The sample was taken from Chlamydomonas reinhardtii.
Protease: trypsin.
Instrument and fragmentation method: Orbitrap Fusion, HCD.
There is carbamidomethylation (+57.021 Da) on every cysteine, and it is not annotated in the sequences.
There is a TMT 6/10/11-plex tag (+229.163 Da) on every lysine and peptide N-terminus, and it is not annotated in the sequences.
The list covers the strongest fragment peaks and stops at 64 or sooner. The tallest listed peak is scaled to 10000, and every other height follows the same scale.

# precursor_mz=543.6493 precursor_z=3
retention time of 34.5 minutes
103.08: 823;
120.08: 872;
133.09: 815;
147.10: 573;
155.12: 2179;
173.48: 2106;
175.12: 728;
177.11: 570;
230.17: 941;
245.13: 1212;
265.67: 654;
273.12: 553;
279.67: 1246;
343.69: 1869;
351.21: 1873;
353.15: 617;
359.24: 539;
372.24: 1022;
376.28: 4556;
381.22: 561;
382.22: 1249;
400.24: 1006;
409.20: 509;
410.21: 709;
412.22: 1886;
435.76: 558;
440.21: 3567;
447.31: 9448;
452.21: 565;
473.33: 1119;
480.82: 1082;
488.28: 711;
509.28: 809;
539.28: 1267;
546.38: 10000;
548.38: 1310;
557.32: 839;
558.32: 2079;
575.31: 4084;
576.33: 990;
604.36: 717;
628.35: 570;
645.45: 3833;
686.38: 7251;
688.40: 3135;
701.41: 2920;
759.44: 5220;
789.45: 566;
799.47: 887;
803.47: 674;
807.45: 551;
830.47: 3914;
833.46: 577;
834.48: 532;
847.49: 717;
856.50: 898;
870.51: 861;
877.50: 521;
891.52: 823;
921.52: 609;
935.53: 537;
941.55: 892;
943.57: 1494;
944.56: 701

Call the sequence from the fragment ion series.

Neutral precursor mass: 1627.926 Da, from m/z 543.6493 at charge 3+.

Series: y; read from: C-terminus; start: water plus a proton (19.018):
y1 175.12: +156.10 = R
y3 359.24: +184.12 = a gap that may be A + L/I (this step gives no order)
y4 488.28: +129.04 = E
y5 575.31: +87.03 = S
y6 688.40: +113.09 = L/I
y7 759.44: +71.04 = A
y8 830.47: +71.03 = A
y9 943.57: +113.10 = L/I
Gap between the last y ion and the whole peptide (MH+): 685.36 = unidentified residues

The b series is read from the N-terminus and starts from a proton (1.007):
b2 372.24: +371.23 = perhaps A + A, after taking off the terminal +229.16
b3 558.32: +186.08 = W
b4 686.38: +128.06 = Q
b5 799.47: +113.09 = L/I
b6 870.51: +71.04 = A
b7 941.55: +71.04 = A

Sequence with mass gaps: <gap 371.23>WQLAALSE<gap 184.12>R. I and L are not distinguished.

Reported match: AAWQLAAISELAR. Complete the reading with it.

[TMT6plex]-AA accounts for the 371.23 gap (calc. 371.237).
LA accounts for the 184.12 gap (calc. 184.121).
The peptide's calculated mass is 1627.925 Da.

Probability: 99%
Peaks accounted for: 175.12 is y1 +R; 359.24 is y3 +LA; 488.28 is y4 +E; 575.31 is y5 +S; 688.40 is y6 +I; 759.44 is y7 +A; 830.47 is y8 +A; 943.57 is y9 +L; 372.24 is b2 +AA; 558.32 is b3 +W; 686.38 is b4 +Q; 799.47 is b5 +L; 870.51 is b6 +A; 941.55 is b7 +A; 230.17 is cleaved tag